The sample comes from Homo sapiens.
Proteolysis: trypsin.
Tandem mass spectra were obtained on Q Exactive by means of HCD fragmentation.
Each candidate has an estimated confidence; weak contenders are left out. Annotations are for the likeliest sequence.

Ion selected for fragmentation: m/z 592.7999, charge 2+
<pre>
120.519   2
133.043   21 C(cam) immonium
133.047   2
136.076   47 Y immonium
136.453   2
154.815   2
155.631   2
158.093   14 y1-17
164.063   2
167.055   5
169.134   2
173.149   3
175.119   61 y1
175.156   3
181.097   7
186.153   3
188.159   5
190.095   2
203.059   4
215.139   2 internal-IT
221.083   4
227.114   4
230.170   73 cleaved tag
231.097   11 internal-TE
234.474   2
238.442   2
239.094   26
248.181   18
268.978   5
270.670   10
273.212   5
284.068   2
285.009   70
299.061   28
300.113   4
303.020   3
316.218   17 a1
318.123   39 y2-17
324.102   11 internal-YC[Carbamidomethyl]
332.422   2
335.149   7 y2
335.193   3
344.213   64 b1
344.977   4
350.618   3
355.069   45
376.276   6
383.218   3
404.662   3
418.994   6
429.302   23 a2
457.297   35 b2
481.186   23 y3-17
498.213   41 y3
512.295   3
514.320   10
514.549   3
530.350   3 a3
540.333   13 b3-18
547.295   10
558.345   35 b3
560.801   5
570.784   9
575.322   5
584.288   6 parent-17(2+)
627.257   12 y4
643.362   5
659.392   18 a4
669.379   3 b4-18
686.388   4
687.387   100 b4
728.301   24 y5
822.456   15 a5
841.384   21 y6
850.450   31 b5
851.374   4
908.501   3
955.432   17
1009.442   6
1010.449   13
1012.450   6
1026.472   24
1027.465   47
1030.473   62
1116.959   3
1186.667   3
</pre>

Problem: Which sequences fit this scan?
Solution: [TMT6plex]-NITEYC[Carbamidomethyl]R
Reliability: almost certain, 99%